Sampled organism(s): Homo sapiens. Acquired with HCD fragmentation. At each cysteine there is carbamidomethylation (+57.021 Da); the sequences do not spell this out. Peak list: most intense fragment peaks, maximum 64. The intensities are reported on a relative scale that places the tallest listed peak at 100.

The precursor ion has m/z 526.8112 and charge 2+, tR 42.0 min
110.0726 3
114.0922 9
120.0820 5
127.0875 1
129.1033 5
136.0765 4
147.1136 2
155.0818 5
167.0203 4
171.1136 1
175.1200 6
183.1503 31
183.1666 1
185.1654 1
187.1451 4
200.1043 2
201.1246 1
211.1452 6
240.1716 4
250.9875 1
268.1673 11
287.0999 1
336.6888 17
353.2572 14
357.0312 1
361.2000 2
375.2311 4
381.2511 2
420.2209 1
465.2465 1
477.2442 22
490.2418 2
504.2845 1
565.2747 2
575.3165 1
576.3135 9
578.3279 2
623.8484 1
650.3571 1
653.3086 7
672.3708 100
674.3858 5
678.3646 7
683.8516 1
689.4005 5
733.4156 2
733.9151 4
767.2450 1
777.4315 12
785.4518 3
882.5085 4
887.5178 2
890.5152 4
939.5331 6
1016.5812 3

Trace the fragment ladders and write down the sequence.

Precursor (2+) at m/z 526.8112: neutral mass 1051.608 Da.

For the y series, read from the C-terminus and start from water plus a proton (19.018):
y1 175.1200: +156.1022 = R
y? 504.2845: +329.1645 = an unassigned stretch
y? 575.3165: +71.0320 = A
y? 672.3708: +97.0543 = P
y? 785.4518: +113.0810 = L/I
y? 882.5085: +97.0567 = P
y? 939.5331: +57.0246 = G
Final y -> MH+: 113.08 = L/I

b-ion ladder, read starting at the N-terminus, from a single proton (1.007):
b2 171.1136: +170.1063 = tentatively A + V, or G + L/I, order unknown
b3 268.1673: +97.0537 = P
b4 381.2511: +113.0838 = L/I

What the steps support is LGPLPA[329.1645]R; they leave the rest open. Any L could be I.

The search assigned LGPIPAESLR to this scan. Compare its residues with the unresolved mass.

ESL accounts for the 329.1645 gap (calc. 329.159).
Total: 1051.603 Da calculated, 1051.608 Da from the precursor.

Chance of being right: 0.99
Marked peaks:
internal GP-CO 127.0875
internal GP 155.0818
b2+ 171.1136
y1+ 175.1200
internal PI-CO 183.1503
internal SL 201.1246
internal PI 211.1452
a3+ 240.1716
b3+ 268.1673
y6++ 336.6888
a4+ 353.2572
b4+ 381.2511
y4+ 504.2845
y5+ 575.3165
y6+ 672.3708
y7+ 785.4518
y8+ 882.5085
y9+ 939.5331